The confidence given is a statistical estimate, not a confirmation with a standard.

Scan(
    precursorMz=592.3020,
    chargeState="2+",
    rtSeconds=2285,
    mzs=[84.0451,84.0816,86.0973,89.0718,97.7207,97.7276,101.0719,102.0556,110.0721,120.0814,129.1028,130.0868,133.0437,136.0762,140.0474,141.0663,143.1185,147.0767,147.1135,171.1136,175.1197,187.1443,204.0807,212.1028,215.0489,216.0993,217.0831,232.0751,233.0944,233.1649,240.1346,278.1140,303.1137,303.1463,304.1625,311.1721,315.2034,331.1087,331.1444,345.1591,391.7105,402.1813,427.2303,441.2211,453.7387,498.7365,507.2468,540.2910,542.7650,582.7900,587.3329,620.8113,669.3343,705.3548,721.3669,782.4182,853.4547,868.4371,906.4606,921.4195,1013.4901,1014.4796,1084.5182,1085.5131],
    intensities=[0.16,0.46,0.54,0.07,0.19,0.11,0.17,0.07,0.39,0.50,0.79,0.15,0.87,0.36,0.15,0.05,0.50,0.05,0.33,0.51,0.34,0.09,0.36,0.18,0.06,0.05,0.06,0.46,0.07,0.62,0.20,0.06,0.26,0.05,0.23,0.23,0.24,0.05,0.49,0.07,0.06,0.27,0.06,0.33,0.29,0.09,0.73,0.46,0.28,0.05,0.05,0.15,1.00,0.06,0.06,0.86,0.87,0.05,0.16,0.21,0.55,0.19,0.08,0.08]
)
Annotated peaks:
y1+: 175.1197
y2+: 304.1625
y3+: 441.2211
y4+: 540.2910
y5+: 669.3343
y6+: 782.4182
y6++: 391.7105
y7+: 853.4547
y7++: 427.2303
y8+: 1013.4901
y8++: 507.2468
y9+: 1084.5182
y9++: 542.7650
b2+: 171.1136
b3+: 331.1444
b4+: 402.1813
y8-NH3++: 498.7365
a2+: 143.1185
a3+: 303.1463
internal AC(+57.02)-CO: 204.0807
internal AC(+57.02): 232.0751
internal AC(+57.02)A: 303.1137
internal C(+57.02)AI: 345.1591
immonium E-H2O: 84.0451
immonium L/I: 86.0973
immonium E: 102.0556
immonium H: 110.0721
immonium C(cam): 133.0437
y9+ isotope: 1085.5131
Sequences that fit:
#1 VAC(+57.02)AIEVHER (confident, 99%)
Modified residues: carbamidomethylation on C3; Calculated mass: 1182.5815 Da; Cleavages seen: 9 of 9; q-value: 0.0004; Protein's organism: Nematostella vectensis; Termini: one end was not made by the enzyme; Order not shown by the fragments: none

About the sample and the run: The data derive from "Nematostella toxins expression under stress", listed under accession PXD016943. Source species: Nematostella vectensis. Sample conditions: material: whole polyps (3 females pooled); strain: North Carolina population; treatment: control (20 °C, normal conditions). enzyme=trypsin. Run on Q Exactive, fragmented with HCD.